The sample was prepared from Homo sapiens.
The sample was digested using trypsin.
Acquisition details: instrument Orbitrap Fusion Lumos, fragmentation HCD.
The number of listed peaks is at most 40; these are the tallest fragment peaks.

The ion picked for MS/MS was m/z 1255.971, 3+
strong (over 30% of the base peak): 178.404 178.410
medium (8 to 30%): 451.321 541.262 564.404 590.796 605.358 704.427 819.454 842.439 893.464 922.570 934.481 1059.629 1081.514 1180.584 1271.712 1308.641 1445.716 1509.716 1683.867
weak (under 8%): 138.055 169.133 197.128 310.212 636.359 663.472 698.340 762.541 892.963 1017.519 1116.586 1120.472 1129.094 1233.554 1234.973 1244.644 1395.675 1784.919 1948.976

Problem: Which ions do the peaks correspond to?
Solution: internal PV-CO at 169.133 | internal PV at 197.128 | internal PVL at 310.212 | y1 at 451.321 | y2 at 564.404 | b3 at 605.358 | y8++ at 636.359 | y3 at 663.472 | b4 at 704.427 | y4 at 762.541 | b5 at 819.454 | y12++ at 842.439 | y13++ at 892.963 | y13++ iso1 at 893.464 | y5 at 922.570 | b6 at 934.481 | b7-CH4SO at 1017.519 | y6 at 1059.629 | b7 at 1081.514 | b8-CH4SO at 1116.586 | y17++ at 1129.094 | b8 at 1180.584 | b9-CH4SO at 1244.644 | y8 at 1271.712 | b9 at 1308.641 | b10 at 1395.675 | b11-CH4SO at 1445.716 | b11 at 1509.716 | y12 at 1683.867 | y13 at 1784.919

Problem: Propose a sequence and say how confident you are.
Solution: [+304.2071]-SNVVDDM[+15.9949]VQSNPVLYTPGEEPDHC[+57.0215]VVIK[+304.2071]
Confidence: very strong
Other contenders: n/a

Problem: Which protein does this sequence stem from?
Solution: Inositol-3-phosphate synthase 1 (ISYNA1, Q9NPH2), residues 357 to 384.